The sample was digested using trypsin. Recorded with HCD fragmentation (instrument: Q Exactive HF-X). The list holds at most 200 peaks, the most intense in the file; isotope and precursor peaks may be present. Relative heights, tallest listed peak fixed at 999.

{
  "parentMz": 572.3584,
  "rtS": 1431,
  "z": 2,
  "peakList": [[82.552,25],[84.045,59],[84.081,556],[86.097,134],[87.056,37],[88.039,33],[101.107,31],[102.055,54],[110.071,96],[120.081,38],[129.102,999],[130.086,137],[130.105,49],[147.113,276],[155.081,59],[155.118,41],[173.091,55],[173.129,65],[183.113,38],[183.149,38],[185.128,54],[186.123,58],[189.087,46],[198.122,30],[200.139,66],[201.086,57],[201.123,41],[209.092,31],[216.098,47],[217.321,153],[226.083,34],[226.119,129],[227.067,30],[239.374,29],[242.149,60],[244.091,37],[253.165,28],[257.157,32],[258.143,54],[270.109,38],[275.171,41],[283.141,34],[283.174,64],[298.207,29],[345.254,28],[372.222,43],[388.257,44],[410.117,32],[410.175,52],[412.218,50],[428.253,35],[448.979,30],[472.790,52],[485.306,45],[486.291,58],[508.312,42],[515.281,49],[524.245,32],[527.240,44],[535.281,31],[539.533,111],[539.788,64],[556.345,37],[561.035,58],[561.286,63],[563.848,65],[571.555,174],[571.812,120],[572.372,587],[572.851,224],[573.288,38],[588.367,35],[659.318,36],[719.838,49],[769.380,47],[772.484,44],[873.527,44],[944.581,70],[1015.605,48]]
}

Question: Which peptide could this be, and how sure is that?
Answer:
#1 KAATALKDVVK (prob. 99%)

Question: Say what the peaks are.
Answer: immonium K-NH3 = 84.081 | immonium L/I = 86.097 | immonium D = 88.039 | a1 = 101.107 | y1-H2O = 129.102 | y1-NH3 = 130.086 | y1-H2O+i = 130.105 | y1 = 147.113 | b2-NH3 = 183.113 | b2 = 200.139 | b3-H2O = 253.165 | y3 = 345.254 | b4 = 372.222 | y9(2+) = 472.790 | y10(2+) = 508.312 | b6 = 556.345 | precursor-NH3(2+) = 563.848 | y5 = 588.367 | y7 = 772.484 | y8 = 873.527 | y9 = 944.581 | y10 = 1015.605

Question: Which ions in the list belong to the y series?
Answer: y1, y3, y5, y7, y8, y9 and y10.

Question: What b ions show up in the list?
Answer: b2, b4 and b6.

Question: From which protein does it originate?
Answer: Protein disulfide-isomerase A6 (Pdia6, Q922R8), residues 67 to 77.